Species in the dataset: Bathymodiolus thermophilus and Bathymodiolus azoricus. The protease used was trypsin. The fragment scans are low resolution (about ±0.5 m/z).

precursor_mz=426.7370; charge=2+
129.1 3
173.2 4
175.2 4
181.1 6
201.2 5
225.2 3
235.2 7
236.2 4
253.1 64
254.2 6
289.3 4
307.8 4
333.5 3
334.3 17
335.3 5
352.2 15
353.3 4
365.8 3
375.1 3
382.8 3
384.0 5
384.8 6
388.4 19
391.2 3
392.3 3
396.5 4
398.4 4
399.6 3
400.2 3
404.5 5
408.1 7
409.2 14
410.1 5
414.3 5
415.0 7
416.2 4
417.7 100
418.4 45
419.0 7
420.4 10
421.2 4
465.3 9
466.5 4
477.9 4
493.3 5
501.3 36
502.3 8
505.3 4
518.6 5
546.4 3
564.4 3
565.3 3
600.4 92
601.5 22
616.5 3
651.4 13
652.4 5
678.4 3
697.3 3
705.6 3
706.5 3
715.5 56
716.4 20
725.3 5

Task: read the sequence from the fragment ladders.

The precursor, m/z 426.7370 with charge state 2+, has neutral mass 851.459 Da.

Starting from water plus a proton (19.018), the y series reads from the C-terminus:
y1 175.2: +156.2 = R
y2 289.3: +114.1 = N
y3 388.4: +99.1 = V
y4 501.3: +112.9 = L/I
y5 600.4: +99.1 = V
y6 715.5: +115.1 = D
What is left from the last y ion to MH+: 137.0 = H

We read the b series from the N-terminus, starting from a proton (1.007):
b2 253.1: +252.1 = a gap, perhaps D + H
b3 352.2: +99.1 = V
b4 465.3: +113.1 = L/I
b5 564.4: +99.1 = V
b6 678.4: +114.0 = N
From: last b ion; to: whole peptide (MH+ - H2O); difference: 156.1 = R

With a calculated mass of 851.461 Da, HDVIVNR is the matched peptide. The masses do not tell L from I, so that choice is not read from the ladders.

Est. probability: 99%
Assigned peaks: precursor-H2O++ at 417.7, y5 at 600.4, b2 at 253.1, y6 at 715.5, y4 at 501.3, y5 isotope at 601.5, y6 isotope at 716.4, y3 at 388.4, b3-H2O at 334.3, b3 at 352.2, b4 at 465.3, y4 isotope at 502.3, b2-H2O at 235.2, y1 at 175.2, b3 isotope at 353.3, y2 at 289.3, b4 isotope at 466.5, b5 at 564.4, b6 at 678.4, b5-H2O at 546.4, a2 at 225.2